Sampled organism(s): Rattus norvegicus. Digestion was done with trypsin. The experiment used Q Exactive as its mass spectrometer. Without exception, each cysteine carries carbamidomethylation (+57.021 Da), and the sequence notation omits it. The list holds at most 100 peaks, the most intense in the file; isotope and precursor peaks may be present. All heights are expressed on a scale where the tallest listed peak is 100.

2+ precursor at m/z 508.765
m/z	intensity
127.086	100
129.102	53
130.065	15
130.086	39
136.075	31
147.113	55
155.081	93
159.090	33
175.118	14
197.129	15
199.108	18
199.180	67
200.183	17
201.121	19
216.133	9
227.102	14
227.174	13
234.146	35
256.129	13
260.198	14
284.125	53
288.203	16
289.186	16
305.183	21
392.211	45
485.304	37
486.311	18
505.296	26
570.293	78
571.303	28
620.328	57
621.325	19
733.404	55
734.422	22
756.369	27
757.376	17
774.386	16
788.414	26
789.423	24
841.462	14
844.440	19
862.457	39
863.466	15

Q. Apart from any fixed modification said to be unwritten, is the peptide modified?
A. No reportable modification.

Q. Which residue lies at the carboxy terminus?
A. Lysine, symbol K.

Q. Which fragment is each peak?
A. y1 +K at 147.11 | y2 +S at 234.15 | y3 +A at 305.18 | y4 +S at 392.21 | y5 +I at 505.30 | y6 +D at 620.33 | y7 +L at 733.40 | y8 +E at 862.46 | b2 +GP at 155.08 | b3 +E at 284.13 | y1-H2O at 129.10 | y1-NH3 at 130.09 | y2-H2O at 216.13 | y8-H2O at 844.44 | a2 at 127.09 | a3 at 256.13 | int PE-CO at 199.11 | int PE at 227.10 | y8 13C at 863.47

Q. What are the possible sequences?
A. GPELDISASK
ID confidence: firm
Lower-ranked matches: none found

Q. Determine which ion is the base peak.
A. The signal at m/z 127.086 corresponds to a2, namely the first 2 residues (GP), charge 1+, minus CO.

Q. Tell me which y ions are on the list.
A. y1, y2, y3, y4, y5, y6, y7 and y8.